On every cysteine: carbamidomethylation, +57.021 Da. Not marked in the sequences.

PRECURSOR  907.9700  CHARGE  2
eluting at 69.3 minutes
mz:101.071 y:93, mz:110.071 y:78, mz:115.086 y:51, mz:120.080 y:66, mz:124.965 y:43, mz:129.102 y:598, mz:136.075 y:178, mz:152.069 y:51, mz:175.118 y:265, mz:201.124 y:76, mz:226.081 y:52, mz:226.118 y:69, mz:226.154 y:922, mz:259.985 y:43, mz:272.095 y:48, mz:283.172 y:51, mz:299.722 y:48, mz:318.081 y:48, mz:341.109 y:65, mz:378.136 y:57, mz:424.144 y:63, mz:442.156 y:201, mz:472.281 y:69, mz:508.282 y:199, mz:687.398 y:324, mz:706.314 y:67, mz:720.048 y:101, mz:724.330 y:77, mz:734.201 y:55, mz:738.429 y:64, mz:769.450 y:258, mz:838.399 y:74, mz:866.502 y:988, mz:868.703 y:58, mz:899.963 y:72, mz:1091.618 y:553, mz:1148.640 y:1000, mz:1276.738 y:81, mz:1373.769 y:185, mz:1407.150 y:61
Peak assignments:
| m/z | ion |
|---|---|
| 101.071 | Imm-Q |
| 175.118 | y1+ |
| 201.124 | TV internal |
| 226.081 | b2+ |
| 226.118 | PQ internal |
| 226.154 | PK internal |
| 341.109 | b3+ |
| 424.144 | b4-H2O+ |
| 442.156 | b4+ |
| 472.281 | y4+ |
| 687.398 | y13++ |
| 706.314 | b7-H2O+ |
| 724.330 | b7+ |
| 769.450 | y7+ |
| 866.502 | y8+ |
| 1091.618 | y10+ |
| 1148.640 | y11+ |
| 1276.738 | y12+ |
| 1373.769 | y13+ |
First choice: [Gln->pyro-Glu]-QNDTPKGPQPPTVSPIR (confident)
Modifications: cyclisation to pyroglutamate on the N-terminus | Formula: C79H127N23O26 | Protein match: 28S rRNA (cytosine(4447)-C(5))-methyltransferase (NOP2, P46087) | Protein positions: 773-789 | Protein's organism: Homo sapiens | Observed mass: 1813.925 Da | Order not shown by the fragments: Q1-N2, P8-Q9, P11-V13, S14-I16

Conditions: The sample is from Homo sapiens. Sample conditions: strain: HUVEC (primary human umbilical vein endothelial cells); material: endothelial cells; treatment: interleukin 1-beta; extract: nuclear protein fraction; method: label-free DDA, Q Exactive. The enzyme used for digestion was trypsin. Fragmented using HCD.